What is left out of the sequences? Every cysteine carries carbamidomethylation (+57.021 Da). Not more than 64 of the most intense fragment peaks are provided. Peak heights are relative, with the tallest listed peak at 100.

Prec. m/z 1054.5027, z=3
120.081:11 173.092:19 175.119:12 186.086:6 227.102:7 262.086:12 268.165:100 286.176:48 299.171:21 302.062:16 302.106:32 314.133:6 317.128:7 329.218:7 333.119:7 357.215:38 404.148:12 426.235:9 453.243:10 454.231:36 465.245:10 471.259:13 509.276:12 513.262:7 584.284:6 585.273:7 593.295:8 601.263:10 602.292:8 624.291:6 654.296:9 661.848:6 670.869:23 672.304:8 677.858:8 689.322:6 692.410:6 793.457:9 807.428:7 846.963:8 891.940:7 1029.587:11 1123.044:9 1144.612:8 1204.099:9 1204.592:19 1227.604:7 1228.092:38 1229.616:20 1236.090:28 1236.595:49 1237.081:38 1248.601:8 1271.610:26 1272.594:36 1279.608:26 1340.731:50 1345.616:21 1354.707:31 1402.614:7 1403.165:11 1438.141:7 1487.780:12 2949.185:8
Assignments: 268.165 (b3-H2O), 1340.731 (y11), 286.176 (b3), 357.215 (b4), 1237.081 (y21++), 1228.092 (y21-H2O++), 454.231 (b5-NH3), 1271.610 (y22-H2O++), 670.869 (y11++), 299.171 (internal IAN), 173.092 (b2), 471.259 (b5), 175.119 (y1), 1487.780 (y12), 1029.587 (y8), 1403.165 (y24++), 120.081 (immonium F), 453.243 (b5-H2O), 793.457 (y6), 602.292 (b6), 672.304 (b7-NH3), 1144.612 (y9), 585.273 (b6-NH3), 329.218 (a4), 317.128 (internal ANM), 689.322 (b7), 584.284 (b6-H2O), 692.410 (y5), 186.086 (internal AN)
Possible identities:
- ATIANMSP[Oxidation]EYGATM[Oxidation]GFFPVDHVTLQYLR 0.50
- ATIANM[Oxidation]SPEYGATM[Oxidation]GFFPVDHVTLQYLR 0.40
Protein match: Aconitate hydratase 1 (ACO1, Q42560); Location: 298-325; Taxon: Arabidopsis thaliana; Measured neutral mass: 3160.486 Da

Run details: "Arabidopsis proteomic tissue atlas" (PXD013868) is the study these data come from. The analysed material came from Arabidopsis thaliana. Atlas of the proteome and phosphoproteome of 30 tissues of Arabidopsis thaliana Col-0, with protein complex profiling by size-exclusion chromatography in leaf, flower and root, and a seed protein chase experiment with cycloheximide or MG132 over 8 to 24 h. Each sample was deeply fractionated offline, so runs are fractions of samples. Experimental condition: strain: Columbia-0; genotype: wild type. Protein cleavage by trypsin. The fragmentation method was HCD, and the measurements were made on Q Exactive HF.